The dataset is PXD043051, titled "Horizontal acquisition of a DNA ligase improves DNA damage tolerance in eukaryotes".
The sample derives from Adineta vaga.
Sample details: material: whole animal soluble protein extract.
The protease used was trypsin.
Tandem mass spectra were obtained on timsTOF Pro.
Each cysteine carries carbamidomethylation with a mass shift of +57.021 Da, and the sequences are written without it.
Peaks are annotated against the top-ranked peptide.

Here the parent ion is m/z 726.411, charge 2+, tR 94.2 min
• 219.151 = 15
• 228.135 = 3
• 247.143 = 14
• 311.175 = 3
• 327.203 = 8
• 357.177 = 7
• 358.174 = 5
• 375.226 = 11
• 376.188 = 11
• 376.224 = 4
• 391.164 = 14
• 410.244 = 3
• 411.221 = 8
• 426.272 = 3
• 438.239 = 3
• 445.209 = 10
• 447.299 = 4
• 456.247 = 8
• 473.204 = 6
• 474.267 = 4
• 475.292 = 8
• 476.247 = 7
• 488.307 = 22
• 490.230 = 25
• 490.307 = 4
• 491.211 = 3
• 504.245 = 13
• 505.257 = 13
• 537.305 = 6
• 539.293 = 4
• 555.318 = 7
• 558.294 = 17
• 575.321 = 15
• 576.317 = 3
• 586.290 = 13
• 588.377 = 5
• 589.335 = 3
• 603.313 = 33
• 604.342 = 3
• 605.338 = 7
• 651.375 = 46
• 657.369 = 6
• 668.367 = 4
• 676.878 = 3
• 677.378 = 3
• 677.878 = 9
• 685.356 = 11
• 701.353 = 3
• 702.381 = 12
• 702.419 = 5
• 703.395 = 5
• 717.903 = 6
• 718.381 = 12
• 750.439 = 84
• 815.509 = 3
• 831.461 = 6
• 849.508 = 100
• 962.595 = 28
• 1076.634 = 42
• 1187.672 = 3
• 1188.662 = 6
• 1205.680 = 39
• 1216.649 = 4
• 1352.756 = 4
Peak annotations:
219.151,a2
228.135,NL internal
247.143,b2
327.203,NLV internal
357.177,ENL internal
358.174,b3-H2O
375.226,y3
376.188,b3
376.224,VYL internal
391.164,FEN internal
426.272,NLVV internal
456.247,ENLV internal
473.204,b4-NH3
475.292,LVVY internal
488.307,y4
490.230,b4
504.245,FENL internal
575.321,a5
586.290,b5-NH3
603.313,b5
651.375,y5
668.367,y11-NH3²⁺
676.878,y11²⁺
677.378,y11²⁺ iso1
685.356,b6-NH3
702.381,b6
717.903,parent-NH3²⁺
750.439,y6
849.508,y7
962.595,y8
1076.634,y9
1187.672,y10-H2O
1188.662,y10-NH3
1205.680,y10
1352.756,y11
Possible sequences:
  VFENLVVYLLDK (confidence 0.99)
Molecular formula: C70H110N14O19
Calculated mass: 1450.8072 Da
Precursor neutral mass: 1450.807 Da